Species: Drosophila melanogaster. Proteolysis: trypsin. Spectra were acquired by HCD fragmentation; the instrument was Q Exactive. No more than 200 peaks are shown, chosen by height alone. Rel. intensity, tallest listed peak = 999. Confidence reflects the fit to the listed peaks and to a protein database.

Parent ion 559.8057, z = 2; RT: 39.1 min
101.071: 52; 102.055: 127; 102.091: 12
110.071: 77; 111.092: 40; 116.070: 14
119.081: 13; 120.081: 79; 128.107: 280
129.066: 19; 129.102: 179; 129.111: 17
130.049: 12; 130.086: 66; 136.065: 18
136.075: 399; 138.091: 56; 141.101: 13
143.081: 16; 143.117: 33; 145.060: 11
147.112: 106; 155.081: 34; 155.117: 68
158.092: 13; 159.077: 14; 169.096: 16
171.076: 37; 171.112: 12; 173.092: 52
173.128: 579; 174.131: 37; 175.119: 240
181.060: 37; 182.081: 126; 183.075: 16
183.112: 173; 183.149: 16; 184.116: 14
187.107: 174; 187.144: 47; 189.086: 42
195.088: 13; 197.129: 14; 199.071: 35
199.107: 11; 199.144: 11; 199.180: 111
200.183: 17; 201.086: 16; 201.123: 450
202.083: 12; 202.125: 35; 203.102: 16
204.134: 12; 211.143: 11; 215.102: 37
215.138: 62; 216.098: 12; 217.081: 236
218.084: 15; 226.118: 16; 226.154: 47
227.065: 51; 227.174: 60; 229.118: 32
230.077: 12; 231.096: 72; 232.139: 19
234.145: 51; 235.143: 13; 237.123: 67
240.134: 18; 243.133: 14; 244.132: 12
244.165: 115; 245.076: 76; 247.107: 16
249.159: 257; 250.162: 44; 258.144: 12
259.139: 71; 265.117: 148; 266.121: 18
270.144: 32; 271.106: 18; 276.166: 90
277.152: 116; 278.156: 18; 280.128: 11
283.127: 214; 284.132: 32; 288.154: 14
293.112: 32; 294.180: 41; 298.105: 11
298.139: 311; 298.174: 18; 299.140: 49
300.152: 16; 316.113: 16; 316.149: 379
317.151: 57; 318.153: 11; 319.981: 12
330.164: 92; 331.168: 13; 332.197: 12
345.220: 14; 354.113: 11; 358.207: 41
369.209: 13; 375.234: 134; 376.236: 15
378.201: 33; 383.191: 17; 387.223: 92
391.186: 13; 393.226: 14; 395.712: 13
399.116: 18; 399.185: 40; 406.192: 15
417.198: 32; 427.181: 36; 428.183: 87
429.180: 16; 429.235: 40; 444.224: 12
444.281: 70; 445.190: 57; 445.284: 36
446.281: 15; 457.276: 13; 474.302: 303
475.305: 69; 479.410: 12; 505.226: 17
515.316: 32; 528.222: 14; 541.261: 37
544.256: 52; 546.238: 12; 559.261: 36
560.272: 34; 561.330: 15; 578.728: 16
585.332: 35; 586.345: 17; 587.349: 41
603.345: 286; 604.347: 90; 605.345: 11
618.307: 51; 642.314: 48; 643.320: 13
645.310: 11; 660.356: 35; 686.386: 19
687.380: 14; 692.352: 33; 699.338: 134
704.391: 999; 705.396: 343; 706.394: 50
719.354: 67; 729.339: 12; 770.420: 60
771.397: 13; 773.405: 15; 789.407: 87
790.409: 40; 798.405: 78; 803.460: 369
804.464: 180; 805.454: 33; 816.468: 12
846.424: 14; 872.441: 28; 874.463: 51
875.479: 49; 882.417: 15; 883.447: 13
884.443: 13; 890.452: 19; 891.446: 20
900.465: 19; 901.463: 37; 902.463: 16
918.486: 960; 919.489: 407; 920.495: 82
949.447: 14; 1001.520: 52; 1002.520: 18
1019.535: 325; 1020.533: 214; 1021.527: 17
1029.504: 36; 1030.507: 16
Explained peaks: 175.12 [y1 +R] | 276.17 [y2 +T] | 375.23 [y3 +V] | 474.30 [y4 +V] | 603.35 [y5 +E] | 704.39 [y6 +T] | 803.46 [y7 +V] | 918.49 [y8 +D] | 1019.54 [y9 +T] | 201.12 [b2 +VT] | 316.15 [b3 +D] | 645.31 [b6 +VTE] | 158.09 [y1-17] | 259.14 [y2-17] | 358.21 [y3-17] | 457.28 [y4-17] | 585.33 [y5-18] | 686.39 [y6-18] | 393.23 [y7-18^2] | 901.46 [y8-17] | 1001.52 [y9-18] | 183.11 [b2-18] | 298.14 [b3-18] | 173.13 [a2] | 288.15 [a3] | 187.11 [DV-28 internal] | 189.09 [TD-28 internal] | 199.07 [TD-18 internal] | 199.14 [VV internal] | 203.10 [TE-28 internal] | 215.10 [DV internal] | 217.08 [TD internal] | 229.12 [EV internal] | 231.10 [TE internal] | 330.16 [VTE internal] | 417.20 [TDVT internal] | 429.24 [VTEV internal] | 445.19 [DVTE internal] | 102.06 [imm E] | 174.13 [a2 isotope] | 184.12 [b2-18 isotope] | 202.13 [b2 isotope] | 218.08 [TD internal isotope] | 299.14 [b3-18 isotope] | 317.15 [b3 isotope] | 318.15 [b3 2nd isotope] | 331.17 [VTE internal isotope] | 376.24 [y3 isotope] | 475.31 [y4 isotope] | 604.35 [y5 isotope] | 605.35 [y5 2nd isotope] | 705.40 [y6 isotope] | 706.39 [y6 2nd isotope] | 804.46 [y7 isotope] | 902.46 [y8-17 isotope] | 919.49 [y8 isotope] | 920.50 [y8 2nd isotope] | 1002.52 [y9-18 isotope] | 1020.53 [y9 isotope] | 1021.53 [y9 2nd isotope]
Hits:
* VTDVTEVVTR | 99%
Mods: none; Chemical formula: C47H83N13O18; Precursor mass error: -0.9 ppm; Intensity explained: 60%; Bonds covered: 9 of 9; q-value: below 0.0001; Protein's organism: Drosophila melanogaster; Observed mass: 1117.597 Da; Order taken from the database: none